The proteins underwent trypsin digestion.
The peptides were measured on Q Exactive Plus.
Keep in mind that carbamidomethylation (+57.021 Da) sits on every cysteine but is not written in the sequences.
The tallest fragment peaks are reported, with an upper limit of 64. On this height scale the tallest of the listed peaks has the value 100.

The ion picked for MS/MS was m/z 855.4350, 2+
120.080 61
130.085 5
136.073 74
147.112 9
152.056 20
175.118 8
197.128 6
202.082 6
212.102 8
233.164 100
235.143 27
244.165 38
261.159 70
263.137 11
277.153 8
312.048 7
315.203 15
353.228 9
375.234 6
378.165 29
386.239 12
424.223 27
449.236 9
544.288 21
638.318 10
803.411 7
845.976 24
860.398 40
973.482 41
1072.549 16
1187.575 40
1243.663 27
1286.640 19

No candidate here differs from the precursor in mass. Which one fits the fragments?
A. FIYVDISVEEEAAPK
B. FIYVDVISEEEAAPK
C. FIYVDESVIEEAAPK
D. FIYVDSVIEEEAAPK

B, that is, FIYVDVISEEEAAPK.

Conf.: secure, 99%
What each peak is: 120.08 (F immonium); 130.09 (y1-NH3); 136.07 (Y immonium); 147.11 (y1); 233.16 (a2); 235.14 (int(YV-CO)); 244.17 (y2); 261.16 (b2); 263.14 (int(YV)); 277.15 (int(IY)); 315.20 (y3); 378.17 (int(YVD)); 386.24 (y4); 424.22 (b3); 638.32 (b5); 860.40 (y8); 973.48 (y9); 1072.55 (y10); 1187.58 (y11); 1286.64 (y12)